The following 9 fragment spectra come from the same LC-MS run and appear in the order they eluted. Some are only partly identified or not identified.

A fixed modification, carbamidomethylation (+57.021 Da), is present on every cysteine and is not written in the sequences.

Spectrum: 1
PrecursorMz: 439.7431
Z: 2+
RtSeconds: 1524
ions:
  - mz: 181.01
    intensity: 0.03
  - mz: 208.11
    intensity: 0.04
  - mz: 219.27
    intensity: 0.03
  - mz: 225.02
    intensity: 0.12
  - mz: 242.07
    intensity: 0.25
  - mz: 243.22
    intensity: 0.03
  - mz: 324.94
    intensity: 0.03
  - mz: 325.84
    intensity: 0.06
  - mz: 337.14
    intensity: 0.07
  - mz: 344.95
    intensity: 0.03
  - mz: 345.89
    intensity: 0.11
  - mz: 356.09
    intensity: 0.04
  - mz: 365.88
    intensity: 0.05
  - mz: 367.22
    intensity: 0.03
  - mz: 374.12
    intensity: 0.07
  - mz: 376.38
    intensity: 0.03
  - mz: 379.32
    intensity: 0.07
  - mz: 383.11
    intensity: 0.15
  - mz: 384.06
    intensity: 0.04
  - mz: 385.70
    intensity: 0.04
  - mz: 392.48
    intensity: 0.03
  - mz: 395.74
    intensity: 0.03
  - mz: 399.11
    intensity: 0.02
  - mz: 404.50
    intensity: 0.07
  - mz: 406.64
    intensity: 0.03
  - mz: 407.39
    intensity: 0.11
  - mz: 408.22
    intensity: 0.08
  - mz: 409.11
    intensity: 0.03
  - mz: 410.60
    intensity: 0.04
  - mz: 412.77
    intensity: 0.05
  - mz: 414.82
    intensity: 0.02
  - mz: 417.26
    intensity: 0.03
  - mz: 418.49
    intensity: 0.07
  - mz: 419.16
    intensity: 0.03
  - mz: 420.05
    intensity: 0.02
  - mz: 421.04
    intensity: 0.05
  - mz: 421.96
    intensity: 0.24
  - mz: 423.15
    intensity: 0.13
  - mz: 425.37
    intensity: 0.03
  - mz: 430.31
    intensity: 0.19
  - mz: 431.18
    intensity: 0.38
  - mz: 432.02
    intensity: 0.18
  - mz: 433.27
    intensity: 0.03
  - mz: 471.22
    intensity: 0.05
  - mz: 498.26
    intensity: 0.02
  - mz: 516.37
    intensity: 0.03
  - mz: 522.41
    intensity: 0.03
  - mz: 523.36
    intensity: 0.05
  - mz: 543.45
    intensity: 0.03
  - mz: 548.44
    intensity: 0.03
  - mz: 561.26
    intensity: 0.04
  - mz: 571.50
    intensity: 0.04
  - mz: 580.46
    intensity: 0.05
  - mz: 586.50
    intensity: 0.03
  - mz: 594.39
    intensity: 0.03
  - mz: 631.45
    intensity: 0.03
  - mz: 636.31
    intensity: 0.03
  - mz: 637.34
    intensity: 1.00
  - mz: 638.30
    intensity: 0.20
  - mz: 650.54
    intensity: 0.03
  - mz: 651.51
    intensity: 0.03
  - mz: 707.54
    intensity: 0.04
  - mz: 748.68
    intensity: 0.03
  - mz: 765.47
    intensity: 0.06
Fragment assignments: 181.01 y1, 225.02 b2-NH3, 242.07 b2, 337.14 y3, 356.09 b3, 383.11 y7^2, 431.18 precursor-H2O^2, 471.22 b4, 523.36 y5, 637.34 y6, 638.30 y6+i, 765.47 y7
Candidates, best first:
- IQNDAGVR(+6.02) (confidence 0.99)
Chemical formula: C29[13C]6H61N13O13
Cleavages seen: 6 of 7
Order not shown by the fragments: G6-V7

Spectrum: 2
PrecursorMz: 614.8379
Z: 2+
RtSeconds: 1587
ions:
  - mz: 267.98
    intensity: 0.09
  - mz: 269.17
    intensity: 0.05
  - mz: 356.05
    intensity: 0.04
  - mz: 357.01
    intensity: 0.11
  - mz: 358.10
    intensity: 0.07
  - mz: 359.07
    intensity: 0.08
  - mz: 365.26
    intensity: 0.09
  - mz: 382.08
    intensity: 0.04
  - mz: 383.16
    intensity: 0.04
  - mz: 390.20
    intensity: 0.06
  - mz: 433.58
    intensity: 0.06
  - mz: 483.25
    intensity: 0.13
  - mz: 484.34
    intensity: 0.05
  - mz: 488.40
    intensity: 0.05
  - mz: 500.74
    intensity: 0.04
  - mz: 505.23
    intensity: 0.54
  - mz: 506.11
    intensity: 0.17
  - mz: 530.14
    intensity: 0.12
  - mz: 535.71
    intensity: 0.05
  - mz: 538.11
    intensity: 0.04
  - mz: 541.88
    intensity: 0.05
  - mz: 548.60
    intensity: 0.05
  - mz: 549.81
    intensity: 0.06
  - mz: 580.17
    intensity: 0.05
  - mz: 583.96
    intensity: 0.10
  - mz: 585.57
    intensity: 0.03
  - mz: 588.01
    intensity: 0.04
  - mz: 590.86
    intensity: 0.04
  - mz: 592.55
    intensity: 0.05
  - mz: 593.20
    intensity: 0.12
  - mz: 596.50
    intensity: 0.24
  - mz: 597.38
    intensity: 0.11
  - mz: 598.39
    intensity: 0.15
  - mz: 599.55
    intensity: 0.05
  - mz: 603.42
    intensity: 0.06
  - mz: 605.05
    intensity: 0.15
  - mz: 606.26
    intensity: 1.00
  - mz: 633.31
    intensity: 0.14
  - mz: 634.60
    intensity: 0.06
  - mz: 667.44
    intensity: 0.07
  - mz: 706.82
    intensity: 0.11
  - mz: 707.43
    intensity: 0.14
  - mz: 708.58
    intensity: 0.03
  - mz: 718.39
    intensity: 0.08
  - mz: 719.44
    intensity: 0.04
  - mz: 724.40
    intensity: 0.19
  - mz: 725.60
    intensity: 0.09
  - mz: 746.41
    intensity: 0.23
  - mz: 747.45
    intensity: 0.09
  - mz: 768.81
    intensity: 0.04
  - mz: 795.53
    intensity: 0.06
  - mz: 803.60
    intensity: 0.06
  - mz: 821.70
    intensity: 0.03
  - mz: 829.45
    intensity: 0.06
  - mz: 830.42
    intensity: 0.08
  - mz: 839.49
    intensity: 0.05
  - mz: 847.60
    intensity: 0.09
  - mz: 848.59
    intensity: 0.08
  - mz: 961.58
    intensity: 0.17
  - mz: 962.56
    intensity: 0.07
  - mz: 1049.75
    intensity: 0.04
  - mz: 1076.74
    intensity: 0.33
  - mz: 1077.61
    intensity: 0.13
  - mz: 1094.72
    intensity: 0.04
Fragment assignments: 267.98 y2, 382.08 y3, 390.20 b3, 483.25 y4, 484.34 y4+i, 488.40 b4-NH3, 505.23 b4, 506.11 b4+i, 596.50 y5, 597.38 y5+i, 606.26 precursor-H2O^2, 633.31 b5, 707.43 y6-NH3, 708.58 y6-NH3+i, 718.39 a6, 724.40 y6, 746.41 b6, 747.45 b6+i, 829.45 b7-H2O, 830.42 b7-NH3, 839.49 y7, 847.60 b7, 961.58 b8, 962.56 b8+i, 1076.74 b9, 1077.61 b9+i
Candidates, best first:
- R(+6.02)QVDQLTNDK(+6.02) (confidence 0.99)
Chemical formula: C37[13C]12H85N17O19
Cleavages seen: 7 of 9
Source protein: Vimentin (VIM, P08670)
Order not shown by the fragments: R1-V3

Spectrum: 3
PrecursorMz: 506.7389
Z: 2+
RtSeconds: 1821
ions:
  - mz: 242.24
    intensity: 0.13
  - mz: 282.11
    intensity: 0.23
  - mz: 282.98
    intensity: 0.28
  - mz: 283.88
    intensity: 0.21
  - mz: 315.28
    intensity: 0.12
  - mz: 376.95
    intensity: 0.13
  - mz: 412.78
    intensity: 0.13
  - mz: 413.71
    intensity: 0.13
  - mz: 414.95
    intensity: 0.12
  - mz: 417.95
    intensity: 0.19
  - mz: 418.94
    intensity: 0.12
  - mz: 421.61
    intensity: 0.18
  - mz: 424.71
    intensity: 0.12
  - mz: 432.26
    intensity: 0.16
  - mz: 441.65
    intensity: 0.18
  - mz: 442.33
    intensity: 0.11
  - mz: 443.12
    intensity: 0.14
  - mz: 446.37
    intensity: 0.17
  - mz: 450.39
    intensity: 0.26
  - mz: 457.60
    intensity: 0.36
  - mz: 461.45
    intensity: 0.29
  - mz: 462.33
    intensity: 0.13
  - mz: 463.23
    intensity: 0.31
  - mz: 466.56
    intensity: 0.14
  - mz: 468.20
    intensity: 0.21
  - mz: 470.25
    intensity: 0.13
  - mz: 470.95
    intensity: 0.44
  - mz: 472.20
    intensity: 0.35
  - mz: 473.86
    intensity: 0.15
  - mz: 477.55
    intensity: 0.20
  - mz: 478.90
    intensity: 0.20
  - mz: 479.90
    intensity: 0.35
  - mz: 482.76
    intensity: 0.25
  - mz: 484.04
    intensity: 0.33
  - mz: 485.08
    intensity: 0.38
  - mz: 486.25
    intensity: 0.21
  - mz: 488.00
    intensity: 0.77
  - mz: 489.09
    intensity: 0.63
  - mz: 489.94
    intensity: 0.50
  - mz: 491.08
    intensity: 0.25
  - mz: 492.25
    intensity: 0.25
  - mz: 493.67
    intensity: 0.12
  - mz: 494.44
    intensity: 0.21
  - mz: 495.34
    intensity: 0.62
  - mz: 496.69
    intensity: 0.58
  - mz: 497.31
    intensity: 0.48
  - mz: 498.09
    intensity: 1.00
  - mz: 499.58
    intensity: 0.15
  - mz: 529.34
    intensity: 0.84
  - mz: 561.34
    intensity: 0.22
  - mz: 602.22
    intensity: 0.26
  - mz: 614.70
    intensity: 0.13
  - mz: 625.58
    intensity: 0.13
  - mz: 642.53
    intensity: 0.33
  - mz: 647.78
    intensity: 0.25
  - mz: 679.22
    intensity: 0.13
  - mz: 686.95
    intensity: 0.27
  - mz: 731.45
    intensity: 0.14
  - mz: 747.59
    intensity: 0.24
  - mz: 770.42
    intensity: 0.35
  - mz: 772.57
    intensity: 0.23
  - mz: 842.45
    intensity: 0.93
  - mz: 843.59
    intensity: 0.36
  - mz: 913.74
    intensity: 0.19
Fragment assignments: -
Candidates, best first: unknown

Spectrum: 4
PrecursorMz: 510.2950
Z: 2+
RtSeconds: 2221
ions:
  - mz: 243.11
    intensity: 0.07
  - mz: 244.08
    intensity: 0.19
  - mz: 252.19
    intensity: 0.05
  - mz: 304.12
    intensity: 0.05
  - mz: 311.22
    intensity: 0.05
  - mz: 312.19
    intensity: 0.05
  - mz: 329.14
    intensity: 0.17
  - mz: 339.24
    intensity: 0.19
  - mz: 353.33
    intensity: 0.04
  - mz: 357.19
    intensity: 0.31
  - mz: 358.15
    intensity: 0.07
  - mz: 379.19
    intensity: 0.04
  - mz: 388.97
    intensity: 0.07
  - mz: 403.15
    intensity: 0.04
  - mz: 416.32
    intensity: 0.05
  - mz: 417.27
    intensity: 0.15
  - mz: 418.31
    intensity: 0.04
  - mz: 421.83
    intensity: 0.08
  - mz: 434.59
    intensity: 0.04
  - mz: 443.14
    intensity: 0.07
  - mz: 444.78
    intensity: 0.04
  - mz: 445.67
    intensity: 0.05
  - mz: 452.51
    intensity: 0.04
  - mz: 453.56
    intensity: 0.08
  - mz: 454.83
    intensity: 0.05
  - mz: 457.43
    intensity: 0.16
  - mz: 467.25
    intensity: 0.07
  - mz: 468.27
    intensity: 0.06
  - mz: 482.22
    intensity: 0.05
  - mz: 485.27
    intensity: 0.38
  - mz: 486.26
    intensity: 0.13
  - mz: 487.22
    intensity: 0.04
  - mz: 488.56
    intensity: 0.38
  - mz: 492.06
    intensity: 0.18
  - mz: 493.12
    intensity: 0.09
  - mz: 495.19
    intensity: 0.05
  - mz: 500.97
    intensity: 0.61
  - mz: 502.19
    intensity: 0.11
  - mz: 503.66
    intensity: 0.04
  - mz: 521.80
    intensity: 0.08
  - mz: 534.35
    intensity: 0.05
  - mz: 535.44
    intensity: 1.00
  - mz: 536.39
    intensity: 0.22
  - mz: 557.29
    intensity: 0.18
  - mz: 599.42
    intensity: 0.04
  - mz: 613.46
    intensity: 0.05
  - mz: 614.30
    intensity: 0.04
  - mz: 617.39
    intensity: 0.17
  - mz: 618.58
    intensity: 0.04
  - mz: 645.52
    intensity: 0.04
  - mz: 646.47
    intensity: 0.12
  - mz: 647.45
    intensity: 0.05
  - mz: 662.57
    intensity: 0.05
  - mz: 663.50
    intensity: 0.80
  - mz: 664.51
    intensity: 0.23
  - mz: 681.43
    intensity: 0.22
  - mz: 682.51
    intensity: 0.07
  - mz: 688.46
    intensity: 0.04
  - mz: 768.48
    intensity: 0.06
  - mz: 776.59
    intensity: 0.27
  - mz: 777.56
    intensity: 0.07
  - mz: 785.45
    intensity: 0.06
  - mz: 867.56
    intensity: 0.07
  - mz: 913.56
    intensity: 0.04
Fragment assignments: 244.08 b3, 252.19 y2, 329.14 a4, 339.24 y3 or b4-H2O, 357.19 b4, 358.15 b4+i, 467.25 b5-H2O, 485.27 b5, 486.26 b5+i, 500.97 precursor-H2O^2, 535.44 y5, 536.39 y5+i, 645.52 y6-H2O, 646.47 y6-NH3, 647.45 y6-NH3+i, 663.50 y6, 664.51 y6+i, 681.43 b7, 682.51 b7+i, 768.48 b8, 776.59 y7, 777.56 y7+i, 867.56 b9
Candidates, best first:
- GGEIQPVSVK(+6.02) (confidence 0.99)
Chemical formula: C38[13C]6H76N12O15
Cleavages seen: 6 of 9
Source protein: 10 kDa heat shock protein, mitochondrial (HSPE1, P61604)
Order not shown by the fragments: G1-E3, P6-V7

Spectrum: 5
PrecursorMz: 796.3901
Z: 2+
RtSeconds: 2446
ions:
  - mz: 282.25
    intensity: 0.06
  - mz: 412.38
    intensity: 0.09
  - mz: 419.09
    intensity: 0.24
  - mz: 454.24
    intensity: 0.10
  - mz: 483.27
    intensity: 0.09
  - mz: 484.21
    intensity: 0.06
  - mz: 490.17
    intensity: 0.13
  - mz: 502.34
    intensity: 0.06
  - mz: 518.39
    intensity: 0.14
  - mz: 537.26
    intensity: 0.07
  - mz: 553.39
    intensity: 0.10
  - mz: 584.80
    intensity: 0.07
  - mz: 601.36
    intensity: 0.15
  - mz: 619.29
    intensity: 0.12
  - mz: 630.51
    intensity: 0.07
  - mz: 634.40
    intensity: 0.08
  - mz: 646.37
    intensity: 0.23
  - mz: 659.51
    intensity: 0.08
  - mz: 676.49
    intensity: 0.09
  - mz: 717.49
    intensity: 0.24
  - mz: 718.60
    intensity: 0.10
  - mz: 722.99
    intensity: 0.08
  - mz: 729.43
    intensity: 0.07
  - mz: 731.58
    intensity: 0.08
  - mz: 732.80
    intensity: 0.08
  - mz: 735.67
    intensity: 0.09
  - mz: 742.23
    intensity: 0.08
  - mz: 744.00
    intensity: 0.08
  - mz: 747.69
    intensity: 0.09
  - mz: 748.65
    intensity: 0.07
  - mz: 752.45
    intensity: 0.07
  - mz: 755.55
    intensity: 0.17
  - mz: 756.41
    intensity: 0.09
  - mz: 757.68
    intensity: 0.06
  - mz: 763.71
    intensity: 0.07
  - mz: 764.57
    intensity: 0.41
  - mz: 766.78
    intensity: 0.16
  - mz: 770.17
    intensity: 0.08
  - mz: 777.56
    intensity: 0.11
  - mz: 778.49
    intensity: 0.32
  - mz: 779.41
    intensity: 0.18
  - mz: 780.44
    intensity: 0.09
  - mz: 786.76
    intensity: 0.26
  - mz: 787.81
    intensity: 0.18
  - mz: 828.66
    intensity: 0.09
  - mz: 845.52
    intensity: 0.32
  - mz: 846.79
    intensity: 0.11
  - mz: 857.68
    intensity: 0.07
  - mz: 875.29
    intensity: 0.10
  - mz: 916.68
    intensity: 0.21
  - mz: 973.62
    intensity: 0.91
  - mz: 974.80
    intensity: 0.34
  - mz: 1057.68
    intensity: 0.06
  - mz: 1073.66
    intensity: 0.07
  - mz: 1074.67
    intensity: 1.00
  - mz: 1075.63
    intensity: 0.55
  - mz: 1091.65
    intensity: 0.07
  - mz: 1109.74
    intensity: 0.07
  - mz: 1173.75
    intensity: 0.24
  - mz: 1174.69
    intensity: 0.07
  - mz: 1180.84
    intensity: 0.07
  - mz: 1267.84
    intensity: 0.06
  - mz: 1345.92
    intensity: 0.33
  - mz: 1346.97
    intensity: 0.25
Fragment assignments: 412.38 y4, 419.09 b4, 483.27 y5, 518.39 b5, 601.36 b6-H2O, 619.29 b6, 646.37 y6, 676.49 b7, 717.49 y7, 718.60 y7+i, 722.99 y15^2, 729.43 b8-H2O, 747.69 b8, 845.52 y8, 857.68 b9-H2O, 875.29 b9, 916.68 y9, 973.62 y10, 974.80 y10+i, 1057.68 y11-NH3, 1074.67 y11, 1075.63 y11+i, 1091.65 b11-H2O, 1109.74 b11, 1173.75 y12, 1174.69 y12+i, 1180.84 b12, 1267.84 b13, 1345.92 y14, 1346.97 y14+i
Candidates, best first:
- M(+15.99)VGDVTGAQAYASTAK(+6.02) (confidence 0.99)
Chemical formula: C60[13C]6H108N18O25S
Cleavages seen: 12 of 15
Order not shown by the fragments: G3-D4, T14-K16

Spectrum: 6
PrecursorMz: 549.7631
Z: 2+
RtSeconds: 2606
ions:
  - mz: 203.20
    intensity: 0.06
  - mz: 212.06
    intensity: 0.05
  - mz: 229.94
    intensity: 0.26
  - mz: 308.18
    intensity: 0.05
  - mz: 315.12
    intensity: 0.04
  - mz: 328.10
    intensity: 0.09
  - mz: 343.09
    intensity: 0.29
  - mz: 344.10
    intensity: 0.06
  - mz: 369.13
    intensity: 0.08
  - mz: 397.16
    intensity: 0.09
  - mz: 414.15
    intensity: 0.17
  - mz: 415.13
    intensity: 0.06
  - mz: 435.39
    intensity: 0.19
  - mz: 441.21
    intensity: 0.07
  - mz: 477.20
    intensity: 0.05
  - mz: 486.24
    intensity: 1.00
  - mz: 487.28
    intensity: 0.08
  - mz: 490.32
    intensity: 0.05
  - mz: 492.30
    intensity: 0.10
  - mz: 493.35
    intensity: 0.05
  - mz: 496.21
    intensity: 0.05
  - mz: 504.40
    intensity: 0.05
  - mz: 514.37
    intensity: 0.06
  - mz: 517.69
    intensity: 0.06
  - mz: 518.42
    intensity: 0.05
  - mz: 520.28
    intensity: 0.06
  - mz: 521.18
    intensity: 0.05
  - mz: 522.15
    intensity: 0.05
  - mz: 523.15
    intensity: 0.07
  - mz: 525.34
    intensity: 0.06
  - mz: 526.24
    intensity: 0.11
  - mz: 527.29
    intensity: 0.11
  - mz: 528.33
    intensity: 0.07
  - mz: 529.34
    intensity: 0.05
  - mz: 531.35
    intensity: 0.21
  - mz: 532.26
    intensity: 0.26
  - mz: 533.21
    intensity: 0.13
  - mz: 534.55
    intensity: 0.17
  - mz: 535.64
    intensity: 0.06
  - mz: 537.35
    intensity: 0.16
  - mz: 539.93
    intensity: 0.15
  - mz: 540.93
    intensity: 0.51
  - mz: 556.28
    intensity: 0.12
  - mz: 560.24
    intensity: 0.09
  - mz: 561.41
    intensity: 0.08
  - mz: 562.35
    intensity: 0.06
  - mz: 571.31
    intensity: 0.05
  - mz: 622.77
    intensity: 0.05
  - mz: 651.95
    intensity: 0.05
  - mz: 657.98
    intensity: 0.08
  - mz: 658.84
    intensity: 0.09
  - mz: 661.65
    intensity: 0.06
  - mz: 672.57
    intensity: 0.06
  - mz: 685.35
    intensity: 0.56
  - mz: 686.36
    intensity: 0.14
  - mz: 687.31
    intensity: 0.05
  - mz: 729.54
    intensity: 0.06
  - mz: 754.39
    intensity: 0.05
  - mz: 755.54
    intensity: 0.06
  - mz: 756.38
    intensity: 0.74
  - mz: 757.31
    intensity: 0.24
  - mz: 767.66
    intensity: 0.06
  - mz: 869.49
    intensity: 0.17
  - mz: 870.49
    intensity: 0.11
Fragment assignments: 212.06 b2-H2O, 229.94 b2, 315.12 a3, 328.10 y2, 343.09 b3, 397.16 b4-NH3, 414.15 b4, 415.13 b4+i, 435.39 y7^2, 441.21 y3, 492.30 y8^2, 526.24 b5-NH3, 540.93 precursor-H2O^2, 556.28 y4, 685.35 y5, 686.36 y5+i, 754.39 b7-NH3, 756.38 y6, 757.31 y6+i, 869.49 y7, 870.49 y7+i
Candidates, best first:
- DNLAEDIM(+15.99)R(+6.02) (confidence 0.99)
Chemical formula: C37[13C]6H73N13O18S
Cleavages seen: 7 of 8
Source protein: Vimentin (VIM, P08670)
Order not shown by the fragments: M8-R9

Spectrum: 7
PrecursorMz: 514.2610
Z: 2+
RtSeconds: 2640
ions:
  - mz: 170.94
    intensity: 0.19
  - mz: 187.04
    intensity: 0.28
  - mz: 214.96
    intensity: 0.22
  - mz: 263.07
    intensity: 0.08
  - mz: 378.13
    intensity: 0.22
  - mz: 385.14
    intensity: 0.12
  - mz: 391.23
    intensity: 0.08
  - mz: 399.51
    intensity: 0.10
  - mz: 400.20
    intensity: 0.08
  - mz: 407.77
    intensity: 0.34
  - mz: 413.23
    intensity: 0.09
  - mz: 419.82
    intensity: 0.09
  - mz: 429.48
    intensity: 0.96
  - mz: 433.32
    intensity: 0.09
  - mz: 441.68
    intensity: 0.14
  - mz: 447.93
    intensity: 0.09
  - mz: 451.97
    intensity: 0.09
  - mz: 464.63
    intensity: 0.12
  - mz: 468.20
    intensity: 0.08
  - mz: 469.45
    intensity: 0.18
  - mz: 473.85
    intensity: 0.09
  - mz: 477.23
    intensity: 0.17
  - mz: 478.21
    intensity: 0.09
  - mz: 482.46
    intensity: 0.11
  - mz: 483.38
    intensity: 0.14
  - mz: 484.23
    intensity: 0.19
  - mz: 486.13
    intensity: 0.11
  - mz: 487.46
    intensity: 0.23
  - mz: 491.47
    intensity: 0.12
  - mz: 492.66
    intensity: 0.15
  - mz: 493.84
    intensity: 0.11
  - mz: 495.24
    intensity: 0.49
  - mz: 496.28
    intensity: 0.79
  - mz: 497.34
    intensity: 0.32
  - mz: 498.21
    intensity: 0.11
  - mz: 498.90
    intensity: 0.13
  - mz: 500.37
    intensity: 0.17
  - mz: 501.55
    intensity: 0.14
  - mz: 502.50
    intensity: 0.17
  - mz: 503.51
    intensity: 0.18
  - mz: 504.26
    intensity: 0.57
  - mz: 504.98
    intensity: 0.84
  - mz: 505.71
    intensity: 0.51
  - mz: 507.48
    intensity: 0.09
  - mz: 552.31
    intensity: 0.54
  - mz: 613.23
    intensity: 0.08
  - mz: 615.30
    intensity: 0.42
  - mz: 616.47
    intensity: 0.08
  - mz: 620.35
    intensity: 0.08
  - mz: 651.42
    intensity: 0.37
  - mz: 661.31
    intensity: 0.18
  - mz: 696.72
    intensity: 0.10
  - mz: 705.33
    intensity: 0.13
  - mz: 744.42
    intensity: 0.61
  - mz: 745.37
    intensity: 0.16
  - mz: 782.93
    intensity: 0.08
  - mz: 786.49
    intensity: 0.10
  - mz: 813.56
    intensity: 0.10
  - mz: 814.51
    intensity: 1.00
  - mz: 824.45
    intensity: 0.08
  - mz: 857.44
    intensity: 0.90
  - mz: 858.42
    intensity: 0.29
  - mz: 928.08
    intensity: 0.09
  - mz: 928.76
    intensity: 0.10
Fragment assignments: 170.94 b2, 385.14 y3, 413.23 b4, 429.48 y7^2, 500.37 y4, 504.98 precursor-H2O^2, 615.30 y5, 616.47 y5+i, 744.42 y6, 745.37 y6+i, 857.44 y7, 858.42 y7+i
Candidates, best first:
- VALEDDGFR(+6.02) (confidence 0.99)
Chemical formula: C38[13C]6H68N12O16
Cleavages seen: 5 of 8
Source protein: Protein CUSTOS (CUSTOS, Q96C57)
Order not shown by the fragments: V1-A2, G7-R9

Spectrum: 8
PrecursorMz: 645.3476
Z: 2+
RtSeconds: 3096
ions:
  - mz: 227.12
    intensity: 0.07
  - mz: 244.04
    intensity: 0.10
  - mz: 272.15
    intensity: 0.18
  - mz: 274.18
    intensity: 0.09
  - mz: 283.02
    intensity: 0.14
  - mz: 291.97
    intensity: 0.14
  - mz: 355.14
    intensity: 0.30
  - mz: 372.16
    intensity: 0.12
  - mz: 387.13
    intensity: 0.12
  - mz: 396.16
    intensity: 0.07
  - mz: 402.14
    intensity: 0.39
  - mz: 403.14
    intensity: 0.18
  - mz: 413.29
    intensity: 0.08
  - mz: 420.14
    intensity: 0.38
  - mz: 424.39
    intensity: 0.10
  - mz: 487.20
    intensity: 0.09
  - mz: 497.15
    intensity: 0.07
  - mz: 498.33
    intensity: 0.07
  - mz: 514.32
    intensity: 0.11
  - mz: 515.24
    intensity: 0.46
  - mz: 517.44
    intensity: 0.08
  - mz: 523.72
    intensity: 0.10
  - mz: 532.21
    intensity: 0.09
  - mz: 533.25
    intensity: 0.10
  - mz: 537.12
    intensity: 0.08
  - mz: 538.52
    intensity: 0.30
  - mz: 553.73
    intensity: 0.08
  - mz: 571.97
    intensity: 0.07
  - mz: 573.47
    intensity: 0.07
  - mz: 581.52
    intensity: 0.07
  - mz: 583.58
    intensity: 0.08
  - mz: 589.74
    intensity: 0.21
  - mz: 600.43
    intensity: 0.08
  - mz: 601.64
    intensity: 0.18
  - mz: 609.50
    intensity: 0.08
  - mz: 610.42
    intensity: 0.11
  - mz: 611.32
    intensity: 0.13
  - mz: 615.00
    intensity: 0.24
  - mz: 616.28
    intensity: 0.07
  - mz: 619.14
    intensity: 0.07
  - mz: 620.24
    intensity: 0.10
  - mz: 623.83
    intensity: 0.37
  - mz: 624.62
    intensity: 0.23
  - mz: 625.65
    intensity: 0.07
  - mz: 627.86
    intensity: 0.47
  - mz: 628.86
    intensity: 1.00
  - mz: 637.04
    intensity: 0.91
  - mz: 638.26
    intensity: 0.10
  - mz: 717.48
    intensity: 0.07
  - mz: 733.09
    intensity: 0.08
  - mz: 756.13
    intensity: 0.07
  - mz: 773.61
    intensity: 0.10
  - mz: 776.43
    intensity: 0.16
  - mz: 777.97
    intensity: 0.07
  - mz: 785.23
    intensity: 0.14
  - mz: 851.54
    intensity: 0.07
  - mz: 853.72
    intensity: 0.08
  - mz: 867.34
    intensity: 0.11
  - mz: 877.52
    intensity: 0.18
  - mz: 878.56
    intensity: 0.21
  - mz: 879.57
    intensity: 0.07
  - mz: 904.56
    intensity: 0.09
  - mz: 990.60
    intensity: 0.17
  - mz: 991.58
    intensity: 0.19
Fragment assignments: 272.15 a2, 274.18 y2, 387.13 y3, 396.16 b3-NH3, 413.29 b3, 497.15 b4-NH3, 498.33 y4-H2O, 514.32 b4, 776.43 y6, 877.52 y7, 990.60 y8
Candidates, best first:
- K(+43.01)QITMEELVR (confidence 0.65)

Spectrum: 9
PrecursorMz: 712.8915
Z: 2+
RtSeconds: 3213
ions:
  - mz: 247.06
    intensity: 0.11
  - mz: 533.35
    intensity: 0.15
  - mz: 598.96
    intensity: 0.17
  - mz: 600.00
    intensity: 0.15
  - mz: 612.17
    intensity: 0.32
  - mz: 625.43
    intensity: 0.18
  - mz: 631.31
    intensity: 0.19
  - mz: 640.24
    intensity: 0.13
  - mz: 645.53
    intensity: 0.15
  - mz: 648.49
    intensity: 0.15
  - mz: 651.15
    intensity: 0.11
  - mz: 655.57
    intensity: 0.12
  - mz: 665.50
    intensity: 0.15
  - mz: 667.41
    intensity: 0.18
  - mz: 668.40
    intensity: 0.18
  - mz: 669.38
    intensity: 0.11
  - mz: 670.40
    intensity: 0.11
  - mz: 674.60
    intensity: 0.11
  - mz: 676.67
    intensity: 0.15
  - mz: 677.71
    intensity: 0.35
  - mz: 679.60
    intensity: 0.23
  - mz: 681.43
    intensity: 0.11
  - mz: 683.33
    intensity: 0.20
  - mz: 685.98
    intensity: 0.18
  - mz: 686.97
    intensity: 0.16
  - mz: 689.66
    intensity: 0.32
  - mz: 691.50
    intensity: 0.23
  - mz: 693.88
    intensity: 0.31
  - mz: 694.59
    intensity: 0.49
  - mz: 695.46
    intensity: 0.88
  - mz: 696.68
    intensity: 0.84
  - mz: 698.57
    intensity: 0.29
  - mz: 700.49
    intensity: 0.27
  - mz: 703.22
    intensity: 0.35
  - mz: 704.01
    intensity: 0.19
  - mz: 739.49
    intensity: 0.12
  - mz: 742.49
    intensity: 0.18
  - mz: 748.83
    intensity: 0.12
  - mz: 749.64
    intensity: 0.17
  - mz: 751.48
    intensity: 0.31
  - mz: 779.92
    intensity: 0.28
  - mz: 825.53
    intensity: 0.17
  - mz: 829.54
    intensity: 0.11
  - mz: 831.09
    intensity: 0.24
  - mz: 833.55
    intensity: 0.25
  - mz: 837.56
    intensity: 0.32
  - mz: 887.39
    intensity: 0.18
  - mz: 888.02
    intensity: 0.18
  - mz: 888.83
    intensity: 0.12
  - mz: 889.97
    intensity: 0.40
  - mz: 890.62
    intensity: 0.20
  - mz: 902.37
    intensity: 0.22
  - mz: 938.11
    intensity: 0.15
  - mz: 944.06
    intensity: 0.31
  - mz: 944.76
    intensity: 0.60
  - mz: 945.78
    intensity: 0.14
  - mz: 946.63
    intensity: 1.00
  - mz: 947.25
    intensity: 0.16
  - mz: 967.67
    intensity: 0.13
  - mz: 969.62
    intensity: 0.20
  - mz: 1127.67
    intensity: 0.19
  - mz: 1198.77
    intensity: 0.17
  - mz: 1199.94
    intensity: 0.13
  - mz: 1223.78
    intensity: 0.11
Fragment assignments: -
Candidates, best first: no confident match

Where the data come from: The sample comes from Homo sapiens. The study looks for protein interaction partners of IFITM1 in SiHa cervical cancer cells, to explain how IFITM1/3 support interferon gamma induced synthesis of proteins such as HLA-B. SBP-tagged IFITM1 or empty SBP vector was expressed in SILAC light or heavy labelled cells, and streptavidin pull-downs at 24 h and 48 h after transfection were mixed and analysed by LC-MS/MS. Recorded for this sample: strain: SiHa; material: cell lysate streptavidin pull-down eluate; time: 24 h after transfection; extract: streptavidin affinity purification; silac mix: SBP-IFITM1 pull-down vs SBP-empty vector pull-down. Enzyme: trypsin. Recorded with CID fragmentation (instrument: LTQ Orbitrap Elite). Fragment m/z values are accurate only to about 0.5.